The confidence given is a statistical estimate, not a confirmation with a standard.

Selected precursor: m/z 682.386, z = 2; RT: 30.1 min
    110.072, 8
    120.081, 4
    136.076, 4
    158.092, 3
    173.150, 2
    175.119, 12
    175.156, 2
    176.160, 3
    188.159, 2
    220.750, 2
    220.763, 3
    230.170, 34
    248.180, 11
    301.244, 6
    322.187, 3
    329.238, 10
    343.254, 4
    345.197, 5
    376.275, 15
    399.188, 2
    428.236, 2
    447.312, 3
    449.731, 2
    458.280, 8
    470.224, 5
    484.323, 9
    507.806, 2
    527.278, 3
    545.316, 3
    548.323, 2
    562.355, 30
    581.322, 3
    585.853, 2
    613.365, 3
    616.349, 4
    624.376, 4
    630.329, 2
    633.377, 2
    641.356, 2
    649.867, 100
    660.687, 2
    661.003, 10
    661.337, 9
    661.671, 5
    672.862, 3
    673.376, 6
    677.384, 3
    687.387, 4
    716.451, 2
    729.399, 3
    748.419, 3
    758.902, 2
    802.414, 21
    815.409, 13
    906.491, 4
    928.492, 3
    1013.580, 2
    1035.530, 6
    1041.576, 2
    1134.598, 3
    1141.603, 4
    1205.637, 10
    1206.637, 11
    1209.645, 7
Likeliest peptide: (tmt)-VESAADWK(tmt) 0.99
Calculated monoisotopic mass: 1362.7549 Da; Share of listed intensity explained: 33%; Cleavages seen: 7 of 7; Measured neutral mass: 1362.757 Da; Residues whose order the peaks leave open: none
What each peak is: 230.170 (intact tag); 301.244 (a1); 329.238 (b1); 376.275 (y1); 458.280 (b2); 545.316 (b3); 562.355 (y2); 616.349 (b4); 673.376 (parent-H2O(2+)); 677.384 (y3); 687.387 (b5); 748.419 (y4); 802.414 (b6); 906.491 (y6); 1035.530 (y7)

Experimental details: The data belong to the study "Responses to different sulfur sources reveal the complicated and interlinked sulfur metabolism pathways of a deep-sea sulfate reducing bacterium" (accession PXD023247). Source species: Oceanidesulfovibrio marinus. Recorded for this sample: run type: fraction series; strain: CS1; material: cells. Proteins were subjected to digestion with trypsin. MS/MS on Q Exactive Plus, fragmentation by HCD.